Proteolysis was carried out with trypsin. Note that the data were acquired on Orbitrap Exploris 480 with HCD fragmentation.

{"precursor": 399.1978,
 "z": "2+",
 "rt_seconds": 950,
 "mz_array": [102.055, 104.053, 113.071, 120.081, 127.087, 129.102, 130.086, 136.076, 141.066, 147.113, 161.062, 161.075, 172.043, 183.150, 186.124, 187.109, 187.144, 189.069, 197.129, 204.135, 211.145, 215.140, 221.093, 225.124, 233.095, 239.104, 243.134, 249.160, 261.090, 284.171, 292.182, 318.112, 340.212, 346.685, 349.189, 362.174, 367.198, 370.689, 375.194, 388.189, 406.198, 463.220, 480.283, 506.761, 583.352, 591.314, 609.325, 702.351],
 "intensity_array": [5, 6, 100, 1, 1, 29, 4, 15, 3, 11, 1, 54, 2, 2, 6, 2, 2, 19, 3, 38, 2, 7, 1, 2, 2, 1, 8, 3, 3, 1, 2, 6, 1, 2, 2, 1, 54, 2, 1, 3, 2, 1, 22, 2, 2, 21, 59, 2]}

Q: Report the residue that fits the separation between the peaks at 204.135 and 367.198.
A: They sit 163.063 apart, and that matches tyrosine (Y) (residue mass 163.063).

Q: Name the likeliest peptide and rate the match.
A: GMEIYGK
Reliability: 99%

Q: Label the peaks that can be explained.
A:
ion	m/z
imm(E)	102.055
imm(M)	104.053
y1-H2O	129.102
y1-NH3	130.086
imm(Y)	136.076
y1	147.113
a2	161.075
y2-H2O	186.124
y2-NH3	187.109
b2	189.069
y2	204.135
internal-EI-CO	215.140
internal-YG	221.093
internal-EI-H2O	225.124
internal-ME-CO	233.095
internal-EI	243.134
internal-ME	261.090
b3	318.112
y3-H2O	349.189
y6-NH3++	362.174
y3	367.198
y6++	370.689
internal-EIY-H2O	388.189
internal-EIY	406.198
internal-EIYG	463.220
y4	480.283
y5-H2O	591.314
y5	609.325

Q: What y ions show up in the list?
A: y1, y2, y3, y4, y5 and y6.

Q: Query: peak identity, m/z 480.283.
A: The peak at m/z 480.283 belongs to y4, i.e. the last 4 residues (IYGK), charge 1+.